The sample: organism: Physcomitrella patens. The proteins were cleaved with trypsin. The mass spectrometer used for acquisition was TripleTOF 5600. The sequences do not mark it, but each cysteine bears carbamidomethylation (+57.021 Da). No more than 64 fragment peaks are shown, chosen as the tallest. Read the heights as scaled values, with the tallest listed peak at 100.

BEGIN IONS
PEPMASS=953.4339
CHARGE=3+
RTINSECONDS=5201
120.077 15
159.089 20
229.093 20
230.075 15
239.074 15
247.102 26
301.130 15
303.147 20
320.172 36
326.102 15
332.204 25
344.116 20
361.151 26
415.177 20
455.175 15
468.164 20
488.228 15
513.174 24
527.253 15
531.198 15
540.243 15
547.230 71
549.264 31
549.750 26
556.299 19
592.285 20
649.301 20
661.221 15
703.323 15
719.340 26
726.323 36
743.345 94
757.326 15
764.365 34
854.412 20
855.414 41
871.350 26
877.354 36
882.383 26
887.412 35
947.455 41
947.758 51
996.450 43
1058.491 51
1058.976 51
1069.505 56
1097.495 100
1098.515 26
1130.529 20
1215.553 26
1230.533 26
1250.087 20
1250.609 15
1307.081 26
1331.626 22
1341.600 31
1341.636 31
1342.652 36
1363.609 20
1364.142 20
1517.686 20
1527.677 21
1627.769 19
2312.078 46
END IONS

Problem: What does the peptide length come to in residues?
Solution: Number of residues: 24.

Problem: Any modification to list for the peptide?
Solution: No reportable modification.

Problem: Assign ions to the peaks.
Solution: y2 +NN 247.102, y3 +N 361.151, y4 +W 547.230, y6 +PV 743.345, y8 +GS 887.412, y11 +TNQ 1230.533, y13 +WT 1517.686, b2 +YR 320.172, b6 719.340, b8 +YN 996.450, b9 +T 1097.495, b9^2+ 549.264, b11 +PF 1341.636, b12 +W 1527.677, b12^2+ 764.365, b18^2+ 1058.491, b20 +PV 2312.078, b23^2+ +WNN 1363.609, y2-H2O 229.093, y2-NH3 230.075, y3-NH3 344.116, y6-NH3 726.323, b2-NH3 303.147, b9-H2O^2+ 540.243, a9 1069.505, precursor-NH3^3+ 947.758, int WN 301.130, immonium W 159.089

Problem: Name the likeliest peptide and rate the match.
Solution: YRPSSQYNTPFWTTNQGSPVWNNN, 0.99

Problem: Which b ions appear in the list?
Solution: b2, b6, b8, b9, b11, b12, b18, b20 and b23.

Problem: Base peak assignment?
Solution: m/z 1097.495: b9, the first 9 residues (YRPSSQYNT), charge 1+.

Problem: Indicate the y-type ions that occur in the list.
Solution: y2, y3, y4, y6, y8, y11 and y13.

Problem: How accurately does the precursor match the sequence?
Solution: Calculation gives m/z 953.4354, hence an error of -1.6 ppm.